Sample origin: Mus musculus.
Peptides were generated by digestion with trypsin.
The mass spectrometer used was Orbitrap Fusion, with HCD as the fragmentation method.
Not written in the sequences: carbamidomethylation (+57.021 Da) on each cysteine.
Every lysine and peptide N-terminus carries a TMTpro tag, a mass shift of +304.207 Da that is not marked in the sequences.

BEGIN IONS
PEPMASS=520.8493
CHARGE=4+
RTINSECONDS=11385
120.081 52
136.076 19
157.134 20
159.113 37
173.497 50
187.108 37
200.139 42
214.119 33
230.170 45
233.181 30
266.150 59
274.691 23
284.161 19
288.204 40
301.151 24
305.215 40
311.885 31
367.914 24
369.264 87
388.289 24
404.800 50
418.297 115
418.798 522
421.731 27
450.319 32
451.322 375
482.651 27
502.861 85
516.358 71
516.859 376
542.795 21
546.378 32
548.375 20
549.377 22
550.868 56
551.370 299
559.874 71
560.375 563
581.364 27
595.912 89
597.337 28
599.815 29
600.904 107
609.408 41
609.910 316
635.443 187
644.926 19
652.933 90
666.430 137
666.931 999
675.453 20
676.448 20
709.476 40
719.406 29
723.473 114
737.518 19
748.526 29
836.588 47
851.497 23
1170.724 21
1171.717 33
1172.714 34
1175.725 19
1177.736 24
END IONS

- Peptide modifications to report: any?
  No reportable modification.

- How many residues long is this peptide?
  Peptide length = 11 residues.

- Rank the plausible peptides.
  - KVPVSVNLLAK: 0.99

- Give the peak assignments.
  451.322 = y1, 635.443 = y3, 748.526 = y4, 737.518 = b1, 369.264 = b1++, 836.588 = b2, 418.798 = b2++, 516.859 = b4++, 560.375 = b5++, 609.910 = b6++, 666.931 = b7++, 723.473 = b8++, 551.370 = b5-H2O++, 600.904 = b6-H2O++, 159.113 = VS-CO internal, 187.108 = VS internal, 214.119 = VN internal, 266.150 = PVS-H2O internal, 284.161 = PVS internal, 301.151 = SVN internal, 305.215 = intact tag

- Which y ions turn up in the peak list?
  y1, y3 and y4.

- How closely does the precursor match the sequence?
  Theoretical m/z = 520.8473, thus error = +3.8 ppm.

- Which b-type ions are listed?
  b1, b2, b4, b5, b6, b7 and b8.

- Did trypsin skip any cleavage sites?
  The number of missed sites is 1: after K1.